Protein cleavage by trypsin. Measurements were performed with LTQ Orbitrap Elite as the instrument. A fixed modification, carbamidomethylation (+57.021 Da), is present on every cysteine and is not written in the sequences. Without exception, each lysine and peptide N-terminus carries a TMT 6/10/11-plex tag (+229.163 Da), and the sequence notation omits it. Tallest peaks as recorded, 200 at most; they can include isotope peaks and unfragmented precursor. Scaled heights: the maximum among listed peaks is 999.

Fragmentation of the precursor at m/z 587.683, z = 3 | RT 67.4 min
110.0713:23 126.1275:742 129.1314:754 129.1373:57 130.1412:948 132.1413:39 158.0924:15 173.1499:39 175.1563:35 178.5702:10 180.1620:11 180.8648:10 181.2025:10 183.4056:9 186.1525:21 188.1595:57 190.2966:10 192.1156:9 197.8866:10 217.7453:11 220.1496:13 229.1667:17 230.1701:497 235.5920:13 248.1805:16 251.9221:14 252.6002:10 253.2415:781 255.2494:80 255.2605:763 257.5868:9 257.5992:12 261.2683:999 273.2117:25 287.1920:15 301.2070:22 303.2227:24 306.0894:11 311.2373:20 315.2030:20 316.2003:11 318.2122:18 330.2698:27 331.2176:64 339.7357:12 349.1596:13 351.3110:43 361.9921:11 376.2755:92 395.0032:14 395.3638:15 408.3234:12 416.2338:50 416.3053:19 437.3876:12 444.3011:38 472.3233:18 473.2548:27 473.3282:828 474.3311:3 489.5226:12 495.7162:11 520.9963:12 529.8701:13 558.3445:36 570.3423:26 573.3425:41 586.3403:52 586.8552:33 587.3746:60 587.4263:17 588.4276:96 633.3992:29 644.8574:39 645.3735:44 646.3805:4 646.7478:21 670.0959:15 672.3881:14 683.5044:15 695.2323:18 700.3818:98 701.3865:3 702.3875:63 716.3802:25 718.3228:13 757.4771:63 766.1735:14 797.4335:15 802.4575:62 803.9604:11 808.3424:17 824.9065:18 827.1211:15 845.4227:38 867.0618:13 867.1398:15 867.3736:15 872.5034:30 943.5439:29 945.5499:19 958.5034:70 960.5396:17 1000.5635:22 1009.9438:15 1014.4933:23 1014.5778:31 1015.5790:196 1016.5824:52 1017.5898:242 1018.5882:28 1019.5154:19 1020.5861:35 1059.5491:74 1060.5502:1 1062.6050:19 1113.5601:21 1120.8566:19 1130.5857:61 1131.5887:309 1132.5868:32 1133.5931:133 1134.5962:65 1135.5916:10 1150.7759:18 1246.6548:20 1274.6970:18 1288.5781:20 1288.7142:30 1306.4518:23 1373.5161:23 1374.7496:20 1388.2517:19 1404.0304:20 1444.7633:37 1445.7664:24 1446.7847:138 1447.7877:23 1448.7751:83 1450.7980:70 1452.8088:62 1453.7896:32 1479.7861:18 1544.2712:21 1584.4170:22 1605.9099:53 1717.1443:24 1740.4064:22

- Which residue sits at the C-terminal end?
  Residue: lysine (K).

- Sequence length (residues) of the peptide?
  It has 10 residues.

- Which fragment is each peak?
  [(376.2755, "y1 +K"), (473.3282, "y2 +P"), (645.3735, "y4 +GD"), (331.2176, "b1 +T"), (444.3011, "b2 +L"), (573.3425, "b3 +E"), (702.3875, "b4 +E"), (1288.7142, "b8"), (644.8574, "b8++"), (570.3423, "y3-H2O"), (303.2227, "a1"), (416.3053, "a2"), (230.1701, "intact tag"), (126.1275, "reporter"), (129.1314, "reporter"), (129.1373, "reporter"), (130.1412, "reporter"), (474.3311, "y2 isotope"), (646.3805, "y4 isotope")]

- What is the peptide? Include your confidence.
  TLEEGKGDPK
P(correct): 0.99
Next best: nothing close

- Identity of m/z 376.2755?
  m/z: 376.2755 | Ion: y1 | Description: the last residue (K), charge 1+

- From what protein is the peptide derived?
  Elongation factor 1 alpha-like protein (MGAL_10B005980, A0A8B6H473), residues 542 to 551.